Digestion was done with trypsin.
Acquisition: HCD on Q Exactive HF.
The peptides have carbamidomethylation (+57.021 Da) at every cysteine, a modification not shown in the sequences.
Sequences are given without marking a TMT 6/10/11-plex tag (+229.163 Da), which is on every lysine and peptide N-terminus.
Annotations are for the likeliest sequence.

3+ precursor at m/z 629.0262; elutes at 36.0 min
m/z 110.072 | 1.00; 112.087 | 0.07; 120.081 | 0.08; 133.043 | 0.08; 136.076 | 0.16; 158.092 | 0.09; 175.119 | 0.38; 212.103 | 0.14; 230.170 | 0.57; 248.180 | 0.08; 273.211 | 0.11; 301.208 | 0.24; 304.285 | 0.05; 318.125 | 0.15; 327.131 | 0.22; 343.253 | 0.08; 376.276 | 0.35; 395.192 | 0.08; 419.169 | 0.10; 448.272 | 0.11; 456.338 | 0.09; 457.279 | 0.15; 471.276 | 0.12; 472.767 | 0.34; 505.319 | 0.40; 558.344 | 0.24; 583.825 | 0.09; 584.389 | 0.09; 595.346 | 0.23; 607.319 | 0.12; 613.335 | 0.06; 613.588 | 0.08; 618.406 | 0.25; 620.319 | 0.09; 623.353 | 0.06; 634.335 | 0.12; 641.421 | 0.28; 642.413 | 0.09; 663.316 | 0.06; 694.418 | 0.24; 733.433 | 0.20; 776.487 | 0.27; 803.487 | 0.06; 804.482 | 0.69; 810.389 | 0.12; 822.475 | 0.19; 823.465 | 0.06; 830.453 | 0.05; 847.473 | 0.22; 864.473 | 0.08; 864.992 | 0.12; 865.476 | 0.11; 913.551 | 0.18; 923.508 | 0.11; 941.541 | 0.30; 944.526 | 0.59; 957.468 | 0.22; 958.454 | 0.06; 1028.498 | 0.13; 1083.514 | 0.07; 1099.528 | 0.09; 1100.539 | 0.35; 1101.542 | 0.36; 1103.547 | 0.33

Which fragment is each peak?
376.276 y1
505.319 y2
618.406 y3
733.433 y4
847.473 y5
944.526 y6
472.767 y6^2
343.253 b1
456.338 b2
584.389 b3
641.421 b4
804.482 b5
941.541 b6
471.276 b6^2
634.335 b9^2
830.453 y5-17
776.487 a5
913.551 a6
623.353 p-17^3
212.103 int. PN
327.131 int. PND
110.072 imm H
136.076 imm Y
230.170 whole tag

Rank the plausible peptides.
LLQGYHPNDIEK (99%)

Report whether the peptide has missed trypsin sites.
Zero.

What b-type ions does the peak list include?
b1, b2, b3, b4, b5, b6 and b9.

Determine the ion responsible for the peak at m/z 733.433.
The peak at m/z 733.433 comes from y4, that is, the last 4 residues (DIEK), charge 1+.